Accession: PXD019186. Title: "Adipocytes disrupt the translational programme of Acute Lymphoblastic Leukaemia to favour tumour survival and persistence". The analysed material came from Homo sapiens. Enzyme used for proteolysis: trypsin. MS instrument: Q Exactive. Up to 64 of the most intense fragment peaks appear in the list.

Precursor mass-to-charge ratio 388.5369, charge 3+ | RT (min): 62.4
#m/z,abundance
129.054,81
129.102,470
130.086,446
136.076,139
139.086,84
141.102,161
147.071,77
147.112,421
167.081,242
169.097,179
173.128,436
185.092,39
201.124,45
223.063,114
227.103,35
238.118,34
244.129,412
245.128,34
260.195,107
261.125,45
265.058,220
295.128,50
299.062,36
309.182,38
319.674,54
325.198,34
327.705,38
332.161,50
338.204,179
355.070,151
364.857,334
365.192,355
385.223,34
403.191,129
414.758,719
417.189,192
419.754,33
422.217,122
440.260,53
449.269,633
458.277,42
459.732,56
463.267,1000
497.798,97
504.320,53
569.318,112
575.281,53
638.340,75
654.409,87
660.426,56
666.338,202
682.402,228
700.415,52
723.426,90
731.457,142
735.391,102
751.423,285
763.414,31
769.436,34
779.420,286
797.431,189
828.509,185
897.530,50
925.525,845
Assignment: APS(+79.97)PARPFLK (0.99)
PTMs: phosphorylation on S3 | Chemical formula: C51H83N14O15P | Theoretical neutral mass: 1162.5900 Da | Bond coverage: 8 of 9 | Source protein: Microtubule cross-linking factor 1 (MTCL1, Q9Y4B5) | Residues: 41-50 | Observed mass: 1162.589 Da
What each peak is: y1-H2O = 129.10, y1-NH3 = 130.09, a2 = 141.10, y1 = 147.11, b2 = 169.10, b3-H3PO4 = 238.12, y2 = 260.20, int PAR = 325.20, y9³⁺ = 364.86, y9³⁺ iso1 = 365.19, y7²⁺ = 414.76, y8-H3PO4²⁺ = 449.27, y9-H3PO4²⁺ = 497.80, y4 = 504.32, int PARPF = 569.32, y5 = 660.43, int PARPFL = 682.40, y6 = 731.46, y7 = 828.51, y8-H3PO4 = 897.53